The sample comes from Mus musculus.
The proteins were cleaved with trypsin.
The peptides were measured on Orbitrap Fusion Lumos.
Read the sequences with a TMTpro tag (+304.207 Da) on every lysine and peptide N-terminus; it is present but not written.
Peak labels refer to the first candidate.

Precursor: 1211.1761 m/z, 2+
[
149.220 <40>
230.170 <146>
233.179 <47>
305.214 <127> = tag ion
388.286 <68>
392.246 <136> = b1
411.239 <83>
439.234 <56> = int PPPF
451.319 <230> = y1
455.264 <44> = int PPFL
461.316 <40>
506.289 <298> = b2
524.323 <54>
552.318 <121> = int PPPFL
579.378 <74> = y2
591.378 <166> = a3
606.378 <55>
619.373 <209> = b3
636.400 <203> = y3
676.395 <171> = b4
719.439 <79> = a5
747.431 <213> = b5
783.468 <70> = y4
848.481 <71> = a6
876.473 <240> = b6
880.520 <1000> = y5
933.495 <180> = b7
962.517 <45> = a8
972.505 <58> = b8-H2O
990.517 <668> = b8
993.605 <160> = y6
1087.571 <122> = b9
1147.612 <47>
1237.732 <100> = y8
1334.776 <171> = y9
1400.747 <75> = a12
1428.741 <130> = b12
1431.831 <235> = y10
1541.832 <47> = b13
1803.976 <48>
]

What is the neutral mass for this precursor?
Taking the proton mass 1.00728 off the m/z and then multiplying by 2 gives 2420.338 Da.

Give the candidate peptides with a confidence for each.
SNIGAEGGPPPFLPFGQK [near certain]

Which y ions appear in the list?
y1, y2, y3, y4, y5, y6, y8, y9 and y10.

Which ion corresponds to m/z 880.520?
At m/z 880.520 the ion is y5, which denotes the last 5 residues (PFGQK), charge 1+.

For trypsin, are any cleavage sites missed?
There are none.

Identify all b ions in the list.
b1, b2, b3, b4, b5, b6, b7, b8, b9, b12 and b13.